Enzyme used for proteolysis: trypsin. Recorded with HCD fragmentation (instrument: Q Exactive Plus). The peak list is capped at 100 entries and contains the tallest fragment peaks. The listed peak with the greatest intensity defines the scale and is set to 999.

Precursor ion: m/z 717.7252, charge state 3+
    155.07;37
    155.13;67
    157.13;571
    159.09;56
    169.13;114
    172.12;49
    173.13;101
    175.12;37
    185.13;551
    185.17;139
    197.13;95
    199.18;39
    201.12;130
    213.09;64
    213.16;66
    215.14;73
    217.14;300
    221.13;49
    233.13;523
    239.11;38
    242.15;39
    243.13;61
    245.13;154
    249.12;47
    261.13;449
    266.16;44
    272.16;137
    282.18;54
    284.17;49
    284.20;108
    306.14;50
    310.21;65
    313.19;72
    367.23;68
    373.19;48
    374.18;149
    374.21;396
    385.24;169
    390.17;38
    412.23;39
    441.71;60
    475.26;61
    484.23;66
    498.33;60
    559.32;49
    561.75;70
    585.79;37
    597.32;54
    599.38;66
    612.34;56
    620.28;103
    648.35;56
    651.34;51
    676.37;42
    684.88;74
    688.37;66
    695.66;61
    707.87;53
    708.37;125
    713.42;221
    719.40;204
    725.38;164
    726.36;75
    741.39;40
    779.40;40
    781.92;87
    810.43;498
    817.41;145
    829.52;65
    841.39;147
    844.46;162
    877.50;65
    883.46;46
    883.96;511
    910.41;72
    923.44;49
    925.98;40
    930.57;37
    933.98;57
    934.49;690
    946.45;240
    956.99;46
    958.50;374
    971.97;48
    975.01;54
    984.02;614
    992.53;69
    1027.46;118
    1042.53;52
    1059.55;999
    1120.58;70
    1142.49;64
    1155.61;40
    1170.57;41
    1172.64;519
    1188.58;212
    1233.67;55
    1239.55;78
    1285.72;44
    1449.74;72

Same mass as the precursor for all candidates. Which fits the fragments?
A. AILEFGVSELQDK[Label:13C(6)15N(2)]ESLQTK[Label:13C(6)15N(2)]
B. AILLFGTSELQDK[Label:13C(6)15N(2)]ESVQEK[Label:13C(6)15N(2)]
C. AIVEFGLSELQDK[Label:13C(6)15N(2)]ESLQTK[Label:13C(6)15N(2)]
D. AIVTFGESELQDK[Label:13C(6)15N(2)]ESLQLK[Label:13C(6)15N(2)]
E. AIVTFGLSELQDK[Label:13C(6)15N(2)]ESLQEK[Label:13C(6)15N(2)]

Choice E (AIVTFGLSELQDK[Label:13C(6)15N(2)]ESLQEK[Label:13C(6)15N(2)]). The matched b and y ions number 3 for A, 6 for B, 5 for C, 9 for D and 18 for E.

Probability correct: 99%
Matched peaks:
m/z 155.13: y1
m/z 157.13: a2
m/z 185.13: b2
m/z 266.16: y2-H2O
m/z 284.17: y2
m/z 284.20: b3
m/z 306.14: internal TFG
m/z 367.23: b4-H2O
m/z 385.24: b4
m/z 412.23: y3
m/z 612.34: y5
m/z 725.38: y12 2+
m/z 741.39: y6
m/z 781.92: y13 2+
m/z 810.43: y14 2+
m/z 877.50: y7
m/z 883.96: y15 2+
m/z 925.98: b17-NH3 2+
m/z 975.01: y17-H2O 2+
m/z 984.02: y17 2+
m/z 992.53: y8
m/z 1120.58: y9
m/z 1233.67: y10
m/z 1449.74: y12